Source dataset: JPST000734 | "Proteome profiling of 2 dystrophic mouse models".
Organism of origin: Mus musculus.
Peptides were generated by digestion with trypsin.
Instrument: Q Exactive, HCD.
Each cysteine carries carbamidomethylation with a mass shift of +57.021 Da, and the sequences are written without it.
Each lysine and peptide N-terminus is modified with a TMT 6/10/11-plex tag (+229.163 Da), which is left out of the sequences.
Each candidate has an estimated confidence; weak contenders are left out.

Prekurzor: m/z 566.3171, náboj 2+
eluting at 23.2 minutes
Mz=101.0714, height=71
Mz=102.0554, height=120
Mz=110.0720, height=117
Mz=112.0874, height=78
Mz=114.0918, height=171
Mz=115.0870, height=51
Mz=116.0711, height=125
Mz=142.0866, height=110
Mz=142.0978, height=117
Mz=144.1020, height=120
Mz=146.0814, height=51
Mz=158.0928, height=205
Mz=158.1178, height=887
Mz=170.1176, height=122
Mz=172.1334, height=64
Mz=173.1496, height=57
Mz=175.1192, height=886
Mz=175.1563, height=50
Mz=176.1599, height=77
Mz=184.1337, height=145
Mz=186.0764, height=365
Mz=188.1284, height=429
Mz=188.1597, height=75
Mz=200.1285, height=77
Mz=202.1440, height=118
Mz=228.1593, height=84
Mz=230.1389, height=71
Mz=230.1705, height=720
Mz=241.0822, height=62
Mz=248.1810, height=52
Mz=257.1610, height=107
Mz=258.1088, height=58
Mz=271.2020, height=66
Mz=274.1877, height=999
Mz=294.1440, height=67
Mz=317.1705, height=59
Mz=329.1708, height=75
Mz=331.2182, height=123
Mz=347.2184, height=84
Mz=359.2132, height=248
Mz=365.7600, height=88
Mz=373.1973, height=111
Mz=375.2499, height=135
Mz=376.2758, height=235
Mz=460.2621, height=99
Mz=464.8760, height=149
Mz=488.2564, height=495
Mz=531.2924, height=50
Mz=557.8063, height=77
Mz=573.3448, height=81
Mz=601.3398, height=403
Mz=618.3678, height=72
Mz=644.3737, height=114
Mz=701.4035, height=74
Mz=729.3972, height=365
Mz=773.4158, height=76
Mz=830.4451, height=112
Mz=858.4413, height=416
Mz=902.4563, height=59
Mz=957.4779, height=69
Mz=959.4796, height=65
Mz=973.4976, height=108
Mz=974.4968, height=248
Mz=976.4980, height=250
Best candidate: EEIQEVR
Estimated probability: 0.90
Other possibilities: EELQEVR (confidence 0.05)
PTMs: only the fixed ones
Molecular formula: C45[13C]4H83N12[15N]O17
Mass error: +5.5 ppm
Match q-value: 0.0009
Order not fixed by the main ion series: none
What each peak is for the leading candidate: {"y(1)": 175.12, "y(2)": 274.19, "y(4)": 531.29, "y(5)": 644.37, "y(6)": 773.42, "b(1)": 359.21, "b(2)": 488.26, "b(3)": 601.34, "b(4)": 729.40, "b(5)": 858.44, "y(1)-NH3": 158.09, "y(2)-NH3": 257.16, "a(1)": 331.22, "a(2)": 460.26, "a(3)": 573.34, "a(4)": 701.40, "a(5)": 830.45, "prec-NH3²⁺": 557.81, "int(QE)": 258.11, "Imm-Q": 101.07, "Imm-E": 102.06, "Imm-R-NH3": 112.09, "intact tag": 230.17}